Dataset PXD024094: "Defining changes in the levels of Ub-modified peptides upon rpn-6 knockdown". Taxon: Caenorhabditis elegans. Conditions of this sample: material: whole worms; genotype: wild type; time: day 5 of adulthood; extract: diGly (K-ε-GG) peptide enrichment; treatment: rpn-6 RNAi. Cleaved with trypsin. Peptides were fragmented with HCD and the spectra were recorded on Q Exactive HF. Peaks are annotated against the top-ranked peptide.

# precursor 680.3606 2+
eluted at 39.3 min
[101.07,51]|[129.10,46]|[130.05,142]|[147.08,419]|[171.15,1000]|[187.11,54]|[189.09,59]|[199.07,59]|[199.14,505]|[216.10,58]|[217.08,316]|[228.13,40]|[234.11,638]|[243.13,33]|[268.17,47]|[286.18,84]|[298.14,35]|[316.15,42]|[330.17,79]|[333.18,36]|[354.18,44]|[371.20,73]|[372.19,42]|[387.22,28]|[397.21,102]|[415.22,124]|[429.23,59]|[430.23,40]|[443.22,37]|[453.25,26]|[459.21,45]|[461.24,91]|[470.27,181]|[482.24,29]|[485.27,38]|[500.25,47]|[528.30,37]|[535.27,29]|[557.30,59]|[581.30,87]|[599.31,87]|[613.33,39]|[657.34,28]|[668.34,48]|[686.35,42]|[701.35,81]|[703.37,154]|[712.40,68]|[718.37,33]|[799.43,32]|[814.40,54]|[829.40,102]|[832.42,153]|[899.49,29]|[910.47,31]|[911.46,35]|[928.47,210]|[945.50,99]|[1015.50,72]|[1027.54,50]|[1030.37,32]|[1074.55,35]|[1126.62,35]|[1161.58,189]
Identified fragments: 147.08 -> y1; 234.11 -> y2; 333.18 -> y3; 461.24 -> y4; 703.37 -> y5; 832.42 -> y6; 945.50 -> y7; 1074.55 -> y8; 1161.58 -> y9; 199.14 -> b2; 286.18 -> b3; 415.22 -> b4; 528.30 -> b5; 657.34 -> b6; 899.49 -> b7; 1027.54 -> b8; 1126.62 -> b9; 130.05 -> y1-NH3; 216.10 -> y2-H2O; 217.08 -> y2-NH3; 316.15 -> y3-NH3; 443.22 -> y4-H2O; 686.35 -> y5-NH3; 814.40 -> y6-H2O; 928.47 -> y7-NH3; 268.17 -> b3-H2O; 397.21 -> b4-H2O; 171.15 -> a2; 387.22 -> a4; 187.11 -> internal VS; 228.13 -> internal QV; 243.13 -> internal EI; 330.17 -> internal SEI; 354.18 -> internal EK(gg)-H2O; 371.20 -> internal K(gg)Q; 372.19 -> internal EK(gg); 429.23 -> internal VSEI; 459.21 -> internal SEIE; 470.27 -> internal K(gg)QV; 482.24 -> internal EK(gg)Q-H2O; 485.27 -> internal IEK(gg); 500.25 -> internal EK(gg)Q; 557.30 -> internal K(gg)QVS; 599.31 -> internal EK(gg)QV; 613.33 -> internal IEK(gg)Q; 101.07 -> immonium Q
Possible peptides:
  VVSEIEK(gg)QVSQ [confident, 99%]
PTMs: a diglycine remnant of ubiquitin on K7
Molecular formula: C57H98N16O22
Theoretical neutral mass: 1358.7042 Da
Error: +1.8 ppm
Intensity explained: 86%
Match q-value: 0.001
Taxon: Caenorhabditis elegans
Neutral mass: 1358.707 Da
Peptide ends: one end was not made by the enzyme